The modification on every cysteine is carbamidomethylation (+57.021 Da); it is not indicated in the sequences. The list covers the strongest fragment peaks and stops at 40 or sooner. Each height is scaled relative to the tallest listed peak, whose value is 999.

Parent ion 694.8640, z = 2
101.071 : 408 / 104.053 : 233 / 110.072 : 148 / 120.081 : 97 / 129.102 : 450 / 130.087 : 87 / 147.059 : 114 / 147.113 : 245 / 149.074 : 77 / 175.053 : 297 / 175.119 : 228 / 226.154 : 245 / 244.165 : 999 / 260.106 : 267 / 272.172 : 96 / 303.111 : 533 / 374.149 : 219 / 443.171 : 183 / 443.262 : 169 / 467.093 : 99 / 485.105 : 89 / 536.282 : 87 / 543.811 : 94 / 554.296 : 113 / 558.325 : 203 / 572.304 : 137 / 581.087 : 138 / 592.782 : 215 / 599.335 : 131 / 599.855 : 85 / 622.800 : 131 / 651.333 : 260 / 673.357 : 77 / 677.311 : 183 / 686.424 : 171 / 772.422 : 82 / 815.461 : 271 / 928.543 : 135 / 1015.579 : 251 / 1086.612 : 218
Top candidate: [Carbamyl]-MQASIEKGGSLPK
Assignment confidence: secure
Competing matches: none found
Modifications: carbamylation on the N-terminus
Chemical formula: C58H101N17O20S
Precursor mass error: +0.4 ppm
Matched intensity: 65%
Backbone bonds with an ion: 9 of 12
Organism: Homo sapiens
Measured neutral mass: 1387.713 Da
Fragment matches: y1+ at 147.113; y2+ at 244.165; y6+ at 558.325; y7+ at 686.424; y8+ at 815.461; y9+ at 928.543; y10+ at 1015.579; y11+ at 1086.612; y11++ at 543.811; b1+ at 175.053; b2+ at 303.111; b3+ at 374.149; y1-H2O+ at 129.102; y1-NH3+ at 130.087; y2-H2O+ at 226.154; b4-H2O+ at 443.171; a1+ at 147.059; imm(Q) at 101.071; imm(M) at 104.053

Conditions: Organism of origin: Homo sapiens. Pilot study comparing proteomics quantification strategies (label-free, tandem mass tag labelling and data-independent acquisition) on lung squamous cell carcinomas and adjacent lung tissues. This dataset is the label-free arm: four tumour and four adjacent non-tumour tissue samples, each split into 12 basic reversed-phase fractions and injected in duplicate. The sample: material: lung tissue; clinical group: lung squamous cell carcinoma tumor; method: label-free LC-MS/MS, Q Exactive, basic reversed-phase fractionation; fraction: bRPLC fraction 10. For digestion, trypsin was used. The experiment used HCD for fragmentation.